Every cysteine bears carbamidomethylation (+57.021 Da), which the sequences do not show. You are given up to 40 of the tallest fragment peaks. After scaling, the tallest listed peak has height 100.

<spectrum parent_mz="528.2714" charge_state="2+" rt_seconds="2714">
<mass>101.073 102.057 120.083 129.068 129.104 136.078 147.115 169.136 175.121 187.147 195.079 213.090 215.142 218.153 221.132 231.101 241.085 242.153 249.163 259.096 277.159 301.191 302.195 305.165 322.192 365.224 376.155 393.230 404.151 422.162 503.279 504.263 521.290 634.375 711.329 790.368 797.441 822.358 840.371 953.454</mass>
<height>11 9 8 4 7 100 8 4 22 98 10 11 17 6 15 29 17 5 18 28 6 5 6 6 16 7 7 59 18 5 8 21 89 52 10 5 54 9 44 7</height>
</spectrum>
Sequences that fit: {"EEYLQAFR": "very strong, 99%"}
PTMs: none | Formula: C48H70N12O15 | Precursor error: +18.8 ppm | Intensity explained: 67% | Bonds covered: 6 of 7 | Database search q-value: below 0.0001 | Source protein: UPF0291 protein CKN69_07505 (CKN69_07505, A0A2R7ZZM5) | Species: Carnobacterium divergens | Precursor neutral mass: 1054.528 Da
Assignments:
y1: 175.121
y2: 322.192
y3: 393.230
y4: 521.290
y5: 634.375
y6: 797.441
b2: 259.096
b3: 422.162
y2-NH3: 305.165
y4-H2O: 503.279
y4-NH3: 504.263
b2-H2O: 241.085
b3-H2O: 404.151
a1: 102.057
a2: 231.101
int. LQ: 242.153
int. YL-CO: 249.163
int. YL: 277.159
Q immonium: 101.073
F immonium: 120.083
Y immonium: 136.078

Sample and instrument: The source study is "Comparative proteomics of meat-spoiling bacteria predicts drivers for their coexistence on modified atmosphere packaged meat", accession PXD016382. Conditions of this sample: material: bacterial cells; medium: meat simulation medium; time: exponential growth phase. Digestion of the proteins employed trypsin. Instrument: Q Exactive HF-X, HCD.